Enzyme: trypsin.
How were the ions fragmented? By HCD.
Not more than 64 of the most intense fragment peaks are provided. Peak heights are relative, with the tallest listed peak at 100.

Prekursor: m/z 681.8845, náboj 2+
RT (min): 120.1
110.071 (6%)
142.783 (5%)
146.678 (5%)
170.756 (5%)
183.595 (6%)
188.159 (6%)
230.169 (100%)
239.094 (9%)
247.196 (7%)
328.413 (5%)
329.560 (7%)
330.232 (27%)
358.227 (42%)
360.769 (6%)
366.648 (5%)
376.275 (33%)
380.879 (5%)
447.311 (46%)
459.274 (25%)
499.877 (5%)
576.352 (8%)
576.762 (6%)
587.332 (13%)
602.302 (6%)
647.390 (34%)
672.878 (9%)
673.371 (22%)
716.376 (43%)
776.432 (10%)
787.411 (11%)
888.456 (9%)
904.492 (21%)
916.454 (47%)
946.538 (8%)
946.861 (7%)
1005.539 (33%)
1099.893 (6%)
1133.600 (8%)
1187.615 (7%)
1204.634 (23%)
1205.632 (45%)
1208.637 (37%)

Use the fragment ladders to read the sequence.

A precursor at m/z 681.8845 with charge 2+ means a neutral mass of 1361.754 Da.

y series from the C-terminal end, starting value H2O + H+ (19.018):
y1 376.275: +357.257 = K(+229.16)
y2 447.311: +71.036 = A
y3 576.352: +129.041 = E
y4 647.390: +71.038 = A
y5 776.432: +129.042 = E
y6 904.492: +128.060 = Q
y7 1005.539: +101.047 = T
Last y ion to whole peptide (MH+): 357.22 = Q with the terminal +229.16

Starting from a proton (1.007), the b series reads from the N-terminus:
b1 358.227: +357.220 = Q with the terminal +229.16
b2 459.274: +101.047 = T
b3 587.332: +128.058 = Q
b4 716.376: +129.044 = E
b5 787.411: +71.035 = A
b6 916.454: +129.043 = E
Remaining mass between the last b ion and MH+ - H2O: 428.30 = possibly A + K(+229.16) (order not shown)

The peptide assignment is (tmt)-QTQEAEAK(tmt), for which the calculated mass is 1361.756 Da.

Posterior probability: 99%
Marked peaks: [(230.169, "whole tag"), (330.232, "a1"), (358.227, "b1"), (376.275, "y1"), (447.311, "y2"), (459.274, "b2"), (576.352, "y3"), (587.332, "b3"), (647.390, "y4"), (672.878, "parent-H2O^2+"), (673.371, "parent-NH3^2+"), (716.376, "b4"), (776.432, "y5"), (787.411, "b5"), (888.456, "a6"), (904.492, "y6"), (916.454, "b6"), (1005.539, "y7")]